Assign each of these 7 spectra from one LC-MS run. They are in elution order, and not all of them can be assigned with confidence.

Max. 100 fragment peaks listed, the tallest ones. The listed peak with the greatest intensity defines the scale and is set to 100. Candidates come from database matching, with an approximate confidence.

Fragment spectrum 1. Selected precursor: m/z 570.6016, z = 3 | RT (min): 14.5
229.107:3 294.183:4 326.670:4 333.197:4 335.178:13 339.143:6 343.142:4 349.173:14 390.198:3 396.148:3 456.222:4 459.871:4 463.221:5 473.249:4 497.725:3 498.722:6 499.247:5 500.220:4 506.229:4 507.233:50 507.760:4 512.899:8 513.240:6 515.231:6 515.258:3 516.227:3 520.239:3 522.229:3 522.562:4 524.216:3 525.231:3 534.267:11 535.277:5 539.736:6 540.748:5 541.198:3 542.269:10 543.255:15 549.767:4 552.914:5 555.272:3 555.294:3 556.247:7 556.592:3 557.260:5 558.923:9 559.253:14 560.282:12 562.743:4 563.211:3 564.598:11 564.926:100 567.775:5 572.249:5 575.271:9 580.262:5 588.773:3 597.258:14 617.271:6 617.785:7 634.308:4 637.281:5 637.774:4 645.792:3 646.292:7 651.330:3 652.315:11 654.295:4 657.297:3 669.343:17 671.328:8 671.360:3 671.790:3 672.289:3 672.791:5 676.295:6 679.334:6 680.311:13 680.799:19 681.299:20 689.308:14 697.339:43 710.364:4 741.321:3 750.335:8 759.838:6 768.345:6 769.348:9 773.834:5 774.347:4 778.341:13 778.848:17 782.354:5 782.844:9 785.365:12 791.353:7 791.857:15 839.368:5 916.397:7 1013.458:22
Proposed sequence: [Delta:H(2)C(2)]-KGFNSHPMNHGGSWK
Match probability: 0.80
Runners-up: other - 0.20
Interpreted peaks:
| m/z | ion |
|---|---|
| 333.197 | y2 |
| 343.142 | internal PMN |
| 349.173 | b6++ |
| 456.222 | b4-NH3 |
| 463.221 | b8++ |
| 473.249 | b4 |
| 498.722 | y9-NH3++ |
| 507.233 | y9++ |
| 520.239 | b9++ |
| 534.267 | y5 |
| 542.269 | b5-H2O |
| 543.255 | b5-NH3 |
| 560.282 | b5 |
| 564.598 | precursor-H2O+++ |
| 564.926 | precursor-NH3+++ |
| 580.262 | b10-NH3++ |
| 588.773 | b10++ |
| 617.271 | b11++ |
| 637.281 | b12-NH3++ |
| 645.792 | b12++ |
| 654.295 | y6-NH3 |
| 669.343 | a6 |
| 671.328 | y6 |
| 676.295 | y12++ |
| 679.334 | b6-H2O |
| 680.311 | b6-NH3 |
| 680.799 | b13-NH3++ |
| 681.299 | b13-NH3++ 13C |
| 689.308 | b13++ |
| 697.339 | b6 |
| 741.321 | y13-NH3++ |
| 768.345 | y7-NH3 |
| 769.348 | y14-H2O++ |
| 773.834 | b14-NH3++ |
| 778.341 | y14++ |
| 778.848 | y14++ 13C |
| 782.354 | b14++ |
| 785.365 | y7 |
| 916.397 | y8 |
| 1013.458 | y9 |

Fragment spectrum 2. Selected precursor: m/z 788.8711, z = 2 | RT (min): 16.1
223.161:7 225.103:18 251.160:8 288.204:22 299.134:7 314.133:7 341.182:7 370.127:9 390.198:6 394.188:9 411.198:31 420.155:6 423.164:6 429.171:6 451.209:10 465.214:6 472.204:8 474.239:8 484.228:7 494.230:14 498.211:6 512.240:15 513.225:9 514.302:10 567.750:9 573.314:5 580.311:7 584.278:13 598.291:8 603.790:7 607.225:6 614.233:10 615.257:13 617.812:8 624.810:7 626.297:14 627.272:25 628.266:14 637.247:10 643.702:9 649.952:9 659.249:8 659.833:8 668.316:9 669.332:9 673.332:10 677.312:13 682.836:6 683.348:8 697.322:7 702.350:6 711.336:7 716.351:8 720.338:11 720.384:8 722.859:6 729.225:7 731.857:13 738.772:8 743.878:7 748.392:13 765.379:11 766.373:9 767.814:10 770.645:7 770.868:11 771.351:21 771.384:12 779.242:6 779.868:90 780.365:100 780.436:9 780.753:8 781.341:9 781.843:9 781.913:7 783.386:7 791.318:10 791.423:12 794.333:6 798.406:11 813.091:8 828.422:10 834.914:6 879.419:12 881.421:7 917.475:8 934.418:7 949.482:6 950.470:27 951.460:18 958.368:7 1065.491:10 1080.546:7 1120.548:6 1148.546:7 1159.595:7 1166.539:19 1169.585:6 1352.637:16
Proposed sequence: HSSVTN[Deamidated]ANGQYEIR
Match probability: 0.55
Runners-up: HSSVTNAN[Deamidated]GQYEIR - 0.35; HSSVTNANGQ[Deamidated]YEIR - 0.05
Same sequence; the site is what is uncertain.
Interpreted peaks (best match):
| m/z | ion |
|---|---|
| 225.103 | b2 |
| 288.204 | y2 |
| 411.198 | b4 |
| 494.230 | b5-H2O |
| 512.240 | b5 |
| 580.311 | y4 |
| 627.272 | b6 |
| 668.316 | y12-NH3++ |
| 711.336 | y13-H2O++ |
| 720.338 | y13++ |
| 765.379 | y6 |
| 779.868 | precursor-H2O++ |
| 780.365 | precursor-NH3++ |
| 794.333 | b8-H2O |
| 879.419 | y7 |
| 950.470 | y8 |
| 1065.491 | y9 |
| 1148.546 | y10-H2O |
| 1166.539 | y10 |
| 1352.637 | y12 |

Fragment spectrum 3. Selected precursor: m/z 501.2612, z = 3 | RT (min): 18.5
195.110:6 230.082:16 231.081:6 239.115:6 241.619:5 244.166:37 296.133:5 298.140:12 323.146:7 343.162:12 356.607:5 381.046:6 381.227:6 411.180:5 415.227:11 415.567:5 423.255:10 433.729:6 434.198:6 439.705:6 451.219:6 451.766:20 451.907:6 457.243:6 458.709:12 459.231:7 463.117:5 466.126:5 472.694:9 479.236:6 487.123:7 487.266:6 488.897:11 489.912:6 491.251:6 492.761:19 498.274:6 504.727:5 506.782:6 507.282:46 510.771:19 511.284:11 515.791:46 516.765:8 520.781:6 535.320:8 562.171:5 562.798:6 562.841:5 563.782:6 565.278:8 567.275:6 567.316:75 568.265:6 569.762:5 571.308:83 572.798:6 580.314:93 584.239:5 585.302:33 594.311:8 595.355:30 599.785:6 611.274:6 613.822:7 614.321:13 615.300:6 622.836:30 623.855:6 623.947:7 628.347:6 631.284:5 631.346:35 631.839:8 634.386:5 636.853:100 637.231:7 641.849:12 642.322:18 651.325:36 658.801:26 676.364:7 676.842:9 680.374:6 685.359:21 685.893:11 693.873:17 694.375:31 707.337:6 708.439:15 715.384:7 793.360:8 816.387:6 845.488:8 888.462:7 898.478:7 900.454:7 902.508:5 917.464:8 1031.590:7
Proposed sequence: NN[Deamidated]IEQGHITLHPK
Match probability: 0.50
Runners-up: N[Deamidated]NIEQGHITLHPK - 0.50
Same sequence; the site is what is uncertain.
Interpreted peaks (best match):
| m/z | ion |
|---|---|
| 230.082 | b2 |
| 244.166 | y2 |
| 323.146 | internal QGH |
| 343.162 | b3 |
| 381.227 | y3 |
| 423.255 | y7++ |
| 451.766 | y8++ |
| 506.782 | y9-H2O++ |
| 507.282 | y9-NH3++ |
| 515.791 | y9++ |
| 571.308 | y10-H2O++ |
| 580.314 | y10++ |
| 595.355 | y5 |
| 628.347 | y11-NH3++ |
| 636.853 | y11++ |
| 685.359 | y12-H2O++ |
| 694.375 | y12++ |
| 708.439 | y6 |
| 845.488 | y7 |
| 902.508 | y8 |

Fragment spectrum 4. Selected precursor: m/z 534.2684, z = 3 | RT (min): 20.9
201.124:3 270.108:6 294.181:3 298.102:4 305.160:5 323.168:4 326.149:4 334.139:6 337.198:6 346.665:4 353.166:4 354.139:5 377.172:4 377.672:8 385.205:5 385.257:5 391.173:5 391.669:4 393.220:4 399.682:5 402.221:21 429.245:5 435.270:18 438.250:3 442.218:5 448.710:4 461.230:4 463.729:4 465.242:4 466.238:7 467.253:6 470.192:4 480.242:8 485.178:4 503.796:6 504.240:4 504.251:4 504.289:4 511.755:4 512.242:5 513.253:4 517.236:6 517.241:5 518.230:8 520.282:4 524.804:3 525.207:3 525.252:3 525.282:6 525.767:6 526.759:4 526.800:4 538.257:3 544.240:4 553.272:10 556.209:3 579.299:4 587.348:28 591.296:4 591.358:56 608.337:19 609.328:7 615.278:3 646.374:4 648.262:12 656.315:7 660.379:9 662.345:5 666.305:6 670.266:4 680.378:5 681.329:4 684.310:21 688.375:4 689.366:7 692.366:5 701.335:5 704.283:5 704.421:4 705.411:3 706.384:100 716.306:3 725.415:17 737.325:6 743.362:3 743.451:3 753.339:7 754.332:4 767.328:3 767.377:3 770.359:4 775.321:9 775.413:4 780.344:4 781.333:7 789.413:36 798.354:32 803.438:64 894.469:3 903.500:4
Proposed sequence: KAHESMNPN[Deamidated]GVIFR
Match probability: 0.99
Elemental formula: C69H109N21O21S
Mass error: +0.4 ppm
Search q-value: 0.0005
Interpreted peaks:
| m/z | ion |
|---|---|
| 270.108 | internal PN[Deamidated]G |
| 305.160 | y2-NH3 |
| 337.198 | b3 |
| 354.139 | internal HES |
| 385.205 | internal N[Deamidated]GVI |
| 391.173 | b7-NH3++ |
| 399.682 | b7++ |
| 402.221 | y7++ |
| 435.270 | y3 |
| 466.238 | b4 |
| 485.178 | internal HESM |
| 553.272 | b5 |
| 591.358 | y5 |
| 656.315 | a6 |
| 666.305 | b6-H2O |
| 684.310 | b6 |
| 689.366 | y6-NH3 |
| 701.335 | y12++ |
| 706.384 | y6 |
| 770.359 | a7 |
| 780.344 | b7-H2O |
| 781.333 | b7-NH3 |
| 798.354 | b7 |
| 803.438 | y7 |

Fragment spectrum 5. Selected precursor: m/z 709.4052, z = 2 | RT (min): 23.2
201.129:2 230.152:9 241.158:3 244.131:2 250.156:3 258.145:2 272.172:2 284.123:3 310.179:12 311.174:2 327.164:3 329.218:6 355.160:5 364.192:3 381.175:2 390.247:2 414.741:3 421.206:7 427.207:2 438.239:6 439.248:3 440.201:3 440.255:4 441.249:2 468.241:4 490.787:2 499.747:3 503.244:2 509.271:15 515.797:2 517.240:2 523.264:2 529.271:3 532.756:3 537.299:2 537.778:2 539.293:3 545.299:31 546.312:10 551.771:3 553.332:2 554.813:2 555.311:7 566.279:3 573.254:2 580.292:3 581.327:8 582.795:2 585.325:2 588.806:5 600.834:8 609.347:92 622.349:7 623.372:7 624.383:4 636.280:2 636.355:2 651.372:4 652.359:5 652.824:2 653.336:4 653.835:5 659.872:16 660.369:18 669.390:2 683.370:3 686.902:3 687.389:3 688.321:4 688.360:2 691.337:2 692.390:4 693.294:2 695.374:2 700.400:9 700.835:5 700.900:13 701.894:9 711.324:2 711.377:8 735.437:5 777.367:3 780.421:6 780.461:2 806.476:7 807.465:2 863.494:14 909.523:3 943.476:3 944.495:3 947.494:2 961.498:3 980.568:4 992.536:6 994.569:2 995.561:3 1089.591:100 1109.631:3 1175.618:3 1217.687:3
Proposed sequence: VTKPEGALLAQYK
Match probability: 0.99
Elemental formula: C65H108N16O19
Mass error: -1.3 ppm
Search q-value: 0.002
Interpreted peaks:
| m/z | ion |
|---|---|
| 284.123 | internal PEG |
| 310.179 | y2 |
| 329.218 | b3 |
| 355.160 | internal PEGA |
| 421.206 | y3-NH3 |
| 438.239 | y3 |
| 468.241 | internal PEGAL |
| 490.787 | b10++ |
| 509.271 | y4 |
| 537.299 | b5-H2O |
| 545.299 | y10++ |
| 546.312 | b11-NH3++ |
| 554.813 | b11++ |
| 555.311 | b5 |
| 581.327 | internal PEGALL |
| 600.834 | y11-NH3++ |
| 609.347 | y11++ |
| 622.349 | y5 |
| 636.355 | b12++ |
| 659.872 | y12++ |
| 660.369 | y12++ 13C |
| 683.370 | b7 |
| 700.400 | precursor-H2O++ |
| 700.900 | precursor-NH3++ |
| 735.437 | y6 |
| 806.476 | y7 |
| 863.494 | y8 |
| 980.568 | b10 |
| 992.536 | y9 |
| 1089.591 | y10 |
| 1217.687 | y11 |

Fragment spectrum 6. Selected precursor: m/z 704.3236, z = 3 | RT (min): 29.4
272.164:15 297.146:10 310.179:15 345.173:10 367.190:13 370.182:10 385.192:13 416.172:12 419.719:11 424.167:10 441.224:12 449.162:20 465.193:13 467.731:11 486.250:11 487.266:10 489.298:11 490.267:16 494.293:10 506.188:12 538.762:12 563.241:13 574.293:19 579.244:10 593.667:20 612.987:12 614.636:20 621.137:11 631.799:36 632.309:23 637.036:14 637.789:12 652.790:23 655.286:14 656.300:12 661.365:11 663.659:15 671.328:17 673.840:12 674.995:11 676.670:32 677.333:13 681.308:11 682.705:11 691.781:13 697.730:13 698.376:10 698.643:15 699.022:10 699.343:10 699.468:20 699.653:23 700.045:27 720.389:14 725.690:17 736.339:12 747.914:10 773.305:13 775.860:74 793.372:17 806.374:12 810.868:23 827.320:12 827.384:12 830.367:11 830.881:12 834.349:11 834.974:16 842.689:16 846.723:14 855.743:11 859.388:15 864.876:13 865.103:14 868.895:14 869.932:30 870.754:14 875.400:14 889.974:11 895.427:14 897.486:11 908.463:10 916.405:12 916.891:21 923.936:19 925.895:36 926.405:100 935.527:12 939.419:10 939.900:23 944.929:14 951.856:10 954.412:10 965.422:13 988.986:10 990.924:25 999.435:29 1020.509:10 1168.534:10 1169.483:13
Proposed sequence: IFDDAGTEN[Deamidated]QDTTAHSFLK
Match probability: 0.50
Runners-up: IFDDAGTENQ[Deamidated]DTTAHSFLK - 0.05; other - 0.45
Same sequence; the site is what is uncertain.
Interpreted peaks (best match):
| m/z | ion |
|---|---|
| 449.162 | internal FDDA |
| 494.293 | y4 |
| 574.293 | y10++ |
| 631.799 | y11++ |
| 698.643 | precursor-NH3+++ |
| 810.868 | y15++ |
| 859.388 | y16-H2O++ |
| 916.891 | y17-H2O++ |
| 925.895 | y17++ |
| 990.924 | y18-NH3++ |
| 999.435 | y18++ |

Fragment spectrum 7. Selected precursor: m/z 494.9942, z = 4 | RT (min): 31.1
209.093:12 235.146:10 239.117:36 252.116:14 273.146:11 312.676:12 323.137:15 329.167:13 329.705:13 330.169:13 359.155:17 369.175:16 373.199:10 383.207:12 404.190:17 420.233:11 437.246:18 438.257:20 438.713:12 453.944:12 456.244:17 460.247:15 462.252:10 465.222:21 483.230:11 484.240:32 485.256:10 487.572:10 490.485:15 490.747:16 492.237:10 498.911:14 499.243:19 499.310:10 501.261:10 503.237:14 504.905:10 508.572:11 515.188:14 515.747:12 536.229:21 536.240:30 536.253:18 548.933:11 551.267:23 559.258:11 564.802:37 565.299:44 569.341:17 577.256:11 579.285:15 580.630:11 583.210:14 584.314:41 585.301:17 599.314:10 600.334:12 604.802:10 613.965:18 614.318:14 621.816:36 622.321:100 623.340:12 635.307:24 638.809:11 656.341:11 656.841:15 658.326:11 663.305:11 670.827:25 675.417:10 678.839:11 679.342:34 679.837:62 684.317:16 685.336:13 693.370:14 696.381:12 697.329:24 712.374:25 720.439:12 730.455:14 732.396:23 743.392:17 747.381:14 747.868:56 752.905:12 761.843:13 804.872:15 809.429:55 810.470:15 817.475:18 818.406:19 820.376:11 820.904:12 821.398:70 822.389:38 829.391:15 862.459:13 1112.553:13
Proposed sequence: HTPFHNN[Deamidated]YRPQFYVR
Match probability: 0.55
Runners-up: HTPFHN[Deamidated]NYRPQFYVR - 0.35
Same sequence; the site is what is uncertain.
Interpreted peaks (best match):
| m/z | ion |
|---|---|
| 239.117 | b2 |
| 359.155 | b6-NH3++ |
| 437.246 | y3 |
| 465.222 | b11+++ |
| 483.230 | b4 |
| 490.485 | precursor-H2O++++ |
| 498.911 | y11+++ |
| 499.243 | y11+++ 13C |
| 536.253 | internal PQFY |
| 564.802 | y8++ |
| 565.299 | y8++ 13C |
| 584.314 | y4 |
| 613.965 | y14+++ |
| 622.321 | y9++ |
| 670.827 | y10-NH3++ |
| 679.342 | y10++ |
| 697.329 | b11++ |
| 712.374 | y5 |
| 747.868 | y11++ |
| 761.843 | b12-H2O++ |
| 809.429 | y6 |
| 821.398 | y12++ |

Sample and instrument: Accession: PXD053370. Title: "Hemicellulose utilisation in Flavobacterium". Species sampled: Flavobacterium sp. F52. Sample details: strain: DSM2064 (UW101); material: whole cells; medium: minimal A medium with xyloglucan. Enzyme: trypsin. Instrument of acquisition: Orbitrap Fusion.